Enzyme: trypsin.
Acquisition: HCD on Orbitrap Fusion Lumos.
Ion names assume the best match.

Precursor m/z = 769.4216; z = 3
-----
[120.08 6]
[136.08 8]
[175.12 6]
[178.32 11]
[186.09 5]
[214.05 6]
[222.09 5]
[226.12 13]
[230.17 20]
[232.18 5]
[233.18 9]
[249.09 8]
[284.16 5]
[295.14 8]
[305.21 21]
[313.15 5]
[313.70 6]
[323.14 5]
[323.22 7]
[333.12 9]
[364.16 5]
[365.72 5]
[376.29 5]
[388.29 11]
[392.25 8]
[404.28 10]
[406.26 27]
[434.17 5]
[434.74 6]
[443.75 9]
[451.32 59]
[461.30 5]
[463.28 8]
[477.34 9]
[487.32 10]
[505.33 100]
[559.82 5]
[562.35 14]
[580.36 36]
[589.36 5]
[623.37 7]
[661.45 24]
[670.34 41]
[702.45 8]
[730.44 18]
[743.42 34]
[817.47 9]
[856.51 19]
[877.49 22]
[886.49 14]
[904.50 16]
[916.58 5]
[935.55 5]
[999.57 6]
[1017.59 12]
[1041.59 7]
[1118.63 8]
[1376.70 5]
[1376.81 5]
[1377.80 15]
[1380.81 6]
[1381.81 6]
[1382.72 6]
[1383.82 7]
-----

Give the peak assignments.
imm Y	136.08
internal GQ	186.09
internal PQ	226.12
internal TM[Oxidation]	249.09
internal PQS-18	295.14
intact tag	305.21
internal PQS	313.15
internal M[Oxidation]GQ	333.12
b1	406.26
internal TM[Oxidation]GQ	434.17
y1	451.32
a2	477.34
b2-18	487.32
b2	505.33
y2-18	562.35
y2	580.36
a4	702.45
b4	730.44
y3	743.42
b5	817.47
y4	856.51
b6-18	886.49
b6	904.50
b7-18	999.57
b7	1017.59
y6	1041.59
b8	1118.63

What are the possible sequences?
[TMTpro]-TVPQSSLTM[Oxidation]GQLYEK[TMTpro]
Estimated confidence: secure, 99%